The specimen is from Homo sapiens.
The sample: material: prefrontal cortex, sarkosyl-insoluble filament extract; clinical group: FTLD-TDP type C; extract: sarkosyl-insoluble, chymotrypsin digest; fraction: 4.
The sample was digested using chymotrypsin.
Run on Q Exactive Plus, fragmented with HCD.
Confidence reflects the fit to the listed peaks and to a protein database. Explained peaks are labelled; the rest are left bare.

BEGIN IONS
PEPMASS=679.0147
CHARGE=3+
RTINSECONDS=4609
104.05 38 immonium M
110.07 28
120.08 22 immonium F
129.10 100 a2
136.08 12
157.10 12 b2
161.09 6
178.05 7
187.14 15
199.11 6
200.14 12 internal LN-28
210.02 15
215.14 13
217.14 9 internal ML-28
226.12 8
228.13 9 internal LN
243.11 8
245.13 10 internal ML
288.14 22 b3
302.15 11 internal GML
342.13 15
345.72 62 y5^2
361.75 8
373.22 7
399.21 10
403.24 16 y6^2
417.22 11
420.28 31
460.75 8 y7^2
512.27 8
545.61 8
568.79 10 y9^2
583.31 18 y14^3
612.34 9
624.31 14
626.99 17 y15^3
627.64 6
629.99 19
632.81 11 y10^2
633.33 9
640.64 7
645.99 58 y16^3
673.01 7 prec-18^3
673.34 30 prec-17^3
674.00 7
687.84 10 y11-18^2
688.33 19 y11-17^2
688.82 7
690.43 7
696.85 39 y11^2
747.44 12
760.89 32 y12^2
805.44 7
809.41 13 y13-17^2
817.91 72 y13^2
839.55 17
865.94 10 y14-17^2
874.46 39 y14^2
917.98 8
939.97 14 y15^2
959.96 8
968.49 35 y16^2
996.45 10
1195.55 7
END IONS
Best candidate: VGMLNKQQSEDDVRRLF
Match confidence: 99%
Elemental formula: C86H143N27O28S | Theoretical neutral mass: 2034.0317 Da | Bond coverage: 11 of 16 | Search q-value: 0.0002 | Source protein: CUGBP Elav-like family member 4 (CELF4, Q9BZC1) | Protein positions: 156-172 | Taxon: Homo sapiens